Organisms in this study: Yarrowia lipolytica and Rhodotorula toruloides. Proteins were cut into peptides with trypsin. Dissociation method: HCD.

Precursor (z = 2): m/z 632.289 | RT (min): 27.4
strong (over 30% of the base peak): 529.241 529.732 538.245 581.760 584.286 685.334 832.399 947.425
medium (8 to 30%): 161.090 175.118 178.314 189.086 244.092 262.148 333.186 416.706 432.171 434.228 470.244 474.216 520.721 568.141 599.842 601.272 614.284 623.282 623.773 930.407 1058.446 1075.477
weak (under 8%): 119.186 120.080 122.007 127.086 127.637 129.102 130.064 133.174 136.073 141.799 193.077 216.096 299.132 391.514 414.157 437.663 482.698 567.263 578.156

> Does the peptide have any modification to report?
None to report.

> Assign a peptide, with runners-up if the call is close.
TSQDFTNHASR, probability 0.99

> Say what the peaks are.
947.425: y(8), 832.399: y(7), 685.334: y(6), 529.732: y(9)-NH3²⁺, 581.760: y(10)²⁺, 538.245: y(9)²⁺, 584.286: y(5), 529.241: y(9)-H2O²⁺, 1075.477: y(9), 623.773: precursor-NH3²⁺, 470.244: y(4), 333.186: y(3), 623.282: precursor-H2O²⁺, 262.148: y(2), 161.090: a(2), 175.118: y(1), 474.216: y(8)²⁺, 1058.446: y(9)-NH3, 432.171: b(4), 189.086: b(2), 244.092: int(QD), 416.706: y(7)²⁺, 930.407: y(8)-NH3, 216.096: int(SQ), 567.263: y(5)-NH3, 299.132: b(3)-H2O, 414.157: b(4)-H2O, 120.080: F immonium

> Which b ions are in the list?
b2 and b4.

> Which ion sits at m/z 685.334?
You are looking at y(6) at m/z 685.334, which corresponds to the last 6 residues (TNHASR), charge 1+.

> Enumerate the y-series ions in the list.
y1, y2, y3, y4, y5, y6, y7, y8, y9 and y10.

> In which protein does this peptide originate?
Mitochondrial aspartate-glutamate transporter AGC1 (FGENESH: predicted gene_9.465, A0A0K3CJZ1, Rhodotorula toruloides), residues 284 to 294; number of other genes with the same peptide: 2.